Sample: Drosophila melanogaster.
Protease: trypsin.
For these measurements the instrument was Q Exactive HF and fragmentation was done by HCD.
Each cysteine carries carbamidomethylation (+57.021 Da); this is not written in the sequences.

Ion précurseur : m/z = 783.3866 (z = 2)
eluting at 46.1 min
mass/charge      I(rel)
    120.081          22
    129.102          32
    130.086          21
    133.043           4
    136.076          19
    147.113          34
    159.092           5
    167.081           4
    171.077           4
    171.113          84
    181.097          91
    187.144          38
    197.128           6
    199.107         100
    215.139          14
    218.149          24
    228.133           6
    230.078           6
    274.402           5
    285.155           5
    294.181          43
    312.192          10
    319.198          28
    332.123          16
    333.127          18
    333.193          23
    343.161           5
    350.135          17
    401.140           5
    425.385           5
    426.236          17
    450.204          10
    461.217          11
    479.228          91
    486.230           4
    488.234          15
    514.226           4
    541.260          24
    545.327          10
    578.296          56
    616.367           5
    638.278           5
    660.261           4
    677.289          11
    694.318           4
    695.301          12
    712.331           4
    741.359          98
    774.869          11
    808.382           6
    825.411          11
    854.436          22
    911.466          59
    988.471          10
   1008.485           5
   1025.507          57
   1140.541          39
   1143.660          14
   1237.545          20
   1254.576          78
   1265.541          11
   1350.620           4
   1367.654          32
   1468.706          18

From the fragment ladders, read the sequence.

In neutral form, the 2+ precursor at m/z 783.3866 has a mass of 1564.759 Da.

y series | from C-terminus | start H2O + H+ (19.018):
y1 147.113: +128.095 = K
y2 218.149: +71.036 = A
y3 319.198: +101.049 = T
y4 479.228: +160.030 = C(+57.02)
y5 578.296: +99.068 = V
y6 741.359: +163.063 = Y
y7 854.436: +113.077 = L/I
y8 911.466: +57.030 = G
y9 1025.507: +114.041 = N
y10 1140.541: +115.034 = D
y11 1254.576: +114.035 = N
y12 1367.654: +113.078 = L/I
y13 1468.706: +101.052 = T
From the final y ion to the whole peptide (MH+): 97.06 = P

For the b series, read from the N-terminus and start from a proton (1.007):
b2 199.107: +198.100 = tentatively P + T, order unknown
b3 312.192: +113.085 = L/I
b4 426.236: +114.044 = N
b5 541.260: +115.024 = D
b7 712.331: +171.071 = tentatively G + N, order unknown
b8 825.411: +113.080 = L/I
b9 988.471: +163.060 = Y

So the match is PTINDNGIYVCTAK, and its mass works out to 1564.756 Da. The steps do not tell L from I, so the letters chosen there are not shown by the ladders.

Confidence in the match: secure, 99%
Ions assigned: y1-H2O at 129.10; y1-NH3 at 130.09; C(cam) immonium at 133.04; Y immonium at 136.08; y1 at 147.11; a2 at 171.11; b2-H2O at 181.10; int(TI-CO) at 187.14; int(TI-H2O) at 197.13; b2 at 199.11; int(TI) at 215.14; y2 at 218.15; int(IN) at 228.13; int(ND) at 230.08; int(NGI) at 285.16; b3-H2O at 294.18; b3 at 312.19; y3 at 319.20; int(IND) at 343.16; int(NDNG) at 401.14; b4 at 426.24; y4-H2O at 461.22; y4 at 479.23; b5 at 541.26; y5 at 578.30; b6-NH3 at 638.28; b7-H2O at 694.32; b7-NH3 at 695.30; b7 at 712.33; y6 at 741.36; p-NH3++ at 774.87; b8-NH3 at 808.38; b8 at 825.41; y7 at 854.44; y8 at 911.47; b9 at 988.47; y9-NH3 at 1008.49; y9 at 1025.51; y10 at 1140.54; y11-NH3 at 1237.55; y11 at 1254.58; y12 at 1367.65; y13 at 1468.71